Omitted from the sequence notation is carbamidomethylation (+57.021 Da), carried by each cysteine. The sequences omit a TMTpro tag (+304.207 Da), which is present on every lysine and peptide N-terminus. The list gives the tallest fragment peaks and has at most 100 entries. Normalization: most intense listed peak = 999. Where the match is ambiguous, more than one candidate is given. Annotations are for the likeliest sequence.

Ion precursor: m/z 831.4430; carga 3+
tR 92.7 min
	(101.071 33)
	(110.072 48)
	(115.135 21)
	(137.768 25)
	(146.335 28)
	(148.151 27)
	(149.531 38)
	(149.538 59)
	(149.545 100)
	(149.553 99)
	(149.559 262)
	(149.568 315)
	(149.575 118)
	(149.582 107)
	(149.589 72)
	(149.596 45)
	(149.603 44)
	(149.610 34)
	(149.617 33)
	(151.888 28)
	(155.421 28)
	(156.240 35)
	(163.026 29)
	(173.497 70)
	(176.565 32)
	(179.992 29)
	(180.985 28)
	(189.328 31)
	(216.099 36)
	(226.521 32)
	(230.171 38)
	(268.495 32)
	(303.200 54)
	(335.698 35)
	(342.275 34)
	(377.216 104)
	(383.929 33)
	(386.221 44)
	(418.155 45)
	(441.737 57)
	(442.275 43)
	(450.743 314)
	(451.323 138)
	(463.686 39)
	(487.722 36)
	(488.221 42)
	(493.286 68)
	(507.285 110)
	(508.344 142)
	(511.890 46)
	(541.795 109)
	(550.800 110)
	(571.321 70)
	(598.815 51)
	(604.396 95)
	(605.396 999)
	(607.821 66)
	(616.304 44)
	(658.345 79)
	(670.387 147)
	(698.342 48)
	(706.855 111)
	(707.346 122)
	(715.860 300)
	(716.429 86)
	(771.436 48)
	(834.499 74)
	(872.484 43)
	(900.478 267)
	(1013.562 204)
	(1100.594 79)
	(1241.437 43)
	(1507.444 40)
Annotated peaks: 451.32 y1, 508.34 y2, 605.40 y3, 303.20 y3²⁺, 834.50 y5, 442.28 b1, 571.32 b2, 670.39 b3, 335.70 b3²⁺, 771.44 b4, 386.22 b4²⁺, 900.48 b5, 450.74 b5²⁺, 1013.56 b6, 507.29 b6²⁺, 1100.59 b7, 550.80 b7²⁺, 607.82 b8²⁺, 658.35 b9²⁺, 715.86 b10²⁺, 716.43 y4-NH3, 377.22 b4-H2O²⁺, 441.74 b5-H2O²⁺, 541.80 b7-H2O²⁺, 598.82 b8-H2O²⁺, 706.86 b10-H2O²⁺, 707.35 b10-NH3²⁺, 872.48 a5, 216.10 int. NT, 101.07 imm(Q), 110.07 imm(H)
Putative peptide: HEVTEISNTDVETQPGK (0.99)
PTMs: only the fixed ones
Precursor mass error: +0.8 ppm
Matched intensity: 63%
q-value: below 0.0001
Source protein: AHNAK nucleoprotein (Ahnak, E9Q616)
Residues: 188-204
Precursor neutral mass: 2491.307 Da
Order taken from the database: V11-E12, T13-Q14

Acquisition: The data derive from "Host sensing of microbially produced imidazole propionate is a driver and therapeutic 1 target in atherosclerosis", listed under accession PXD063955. The sample was taken from Mus musculus. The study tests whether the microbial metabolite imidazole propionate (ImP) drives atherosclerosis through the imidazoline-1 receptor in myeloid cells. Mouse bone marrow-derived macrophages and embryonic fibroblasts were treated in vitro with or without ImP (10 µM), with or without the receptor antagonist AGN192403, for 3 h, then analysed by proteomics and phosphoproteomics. Proteolysis: trypsin. Instrument = Orbitrap Fusion; fragmentation = HCD.